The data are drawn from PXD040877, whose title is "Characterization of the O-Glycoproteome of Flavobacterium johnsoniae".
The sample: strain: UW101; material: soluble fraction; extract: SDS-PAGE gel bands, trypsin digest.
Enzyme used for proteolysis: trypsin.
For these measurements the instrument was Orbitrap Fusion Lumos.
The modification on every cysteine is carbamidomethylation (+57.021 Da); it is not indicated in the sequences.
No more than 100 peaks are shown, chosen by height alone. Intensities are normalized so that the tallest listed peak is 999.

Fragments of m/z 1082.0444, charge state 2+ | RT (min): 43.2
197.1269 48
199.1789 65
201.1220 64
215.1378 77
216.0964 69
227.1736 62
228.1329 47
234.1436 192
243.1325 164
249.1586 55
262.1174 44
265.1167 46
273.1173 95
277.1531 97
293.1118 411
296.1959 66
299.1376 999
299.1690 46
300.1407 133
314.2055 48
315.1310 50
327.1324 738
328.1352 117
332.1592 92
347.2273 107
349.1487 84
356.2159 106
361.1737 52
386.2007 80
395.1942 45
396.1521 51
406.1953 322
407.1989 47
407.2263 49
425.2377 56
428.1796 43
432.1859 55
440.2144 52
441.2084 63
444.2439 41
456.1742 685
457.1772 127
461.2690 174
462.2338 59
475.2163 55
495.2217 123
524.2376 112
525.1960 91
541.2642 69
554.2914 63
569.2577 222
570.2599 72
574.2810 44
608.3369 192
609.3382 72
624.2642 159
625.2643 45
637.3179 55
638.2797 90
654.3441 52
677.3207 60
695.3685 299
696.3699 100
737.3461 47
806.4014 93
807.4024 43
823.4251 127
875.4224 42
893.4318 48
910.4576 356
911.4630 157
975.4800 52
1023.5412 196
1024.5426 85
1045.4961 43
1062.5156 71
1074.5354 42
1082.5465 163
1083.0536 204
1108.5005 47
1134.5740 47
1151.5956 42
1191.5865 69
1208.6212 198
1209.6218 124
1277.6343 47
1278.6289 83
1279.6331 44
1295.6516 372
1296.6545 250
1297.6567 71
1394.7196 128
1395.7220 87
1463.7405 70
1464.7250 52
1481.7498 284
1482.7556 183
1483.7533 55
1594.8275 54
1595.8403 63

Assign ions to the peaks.
y2 234.1436 | y3 347.2273 | y4 461.2690 | y5 608.3369 | y6 695.3685 | y7 823.4251 | y8 910.4576 | y9 1023.5412 | y10 1151.5956 | y11 1208.6212 | y12 1295.6516 | y13 1394.7196 | y14 1481.7498 | y15 1594.8275 | b2 327.1324 | b3 456.1742 | b4 569.2577 | y4-NH3 444.2439 | y7-NH3 806.4014 | y8-NH3 893.4318 | y10-NH3 1134.5740 | y11-NH3 1191.5865 | y12-H2O 1277.6343 | y12-NH3 1278.6289 | y14-H2O 1463.7405 | y14-NH3 1464.7250 | a2 299.1376 | a3 428.1796 | a4 541.2642 | internal LL-CO 199.1789 | internal LS 201.1220 | internal EL-CO 215.1378 | internal SQ 216.0964 | internal LL 227.1736 | internal NL 228.1329 | internal EL 243.1325 | internal FN 262.1174 | internal YE-CO 265.1167 | internal SGQ 273.1173 | internal YE 293.1118 | internal LLS-H2O 296.1959 | internal GQL 299.1690 | internal LLS 314.2055 | internal SFN 349.1487 | internal ELL 356.2159 | internal SGQL 386.2007 | internal YEL 406.1953 | internal SFNL 462.2338 | a2 isotope 300.1407 | b2 isotope 328.1352 | internal YEL isotope 407.1989 | b3 isotope 457.1772 | b4 isotope 570.2599 | y5 isotope 609.3382 | y6 isotope 696.3699 | y7-NH3 isotope 807.4024 | y8 isotope 911.4630 | y9 isotope 1024.5426 | y11 isotope 1209.6218 | y12-NH3 isotope 1279.6331 | y12 isotope 1296.6545 | y12 2nd isotope 1297.6567 | y13 isotope 1395.7220 | y14 isotope 1482.7556 | y14 2nd isotope 1483.7533 | y15 isotope 1595.8403

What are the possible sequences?
YYELLSVSGQLSQSFNLSK
How sure: confident

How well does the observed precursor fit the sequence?
Error in ppm: -7.1 (calculated m/z 1082.0521).

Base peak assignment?
The ion a2 gives the peak at m/z 299.1376; it corresponds to the first 2 residues (YY), charge 1+, minus CO.

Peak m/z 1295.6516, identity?
m/z: 1295.6516 | Ion: y12 | Description: the last 12 residues (SGQLSQSFNLSK), charge 1+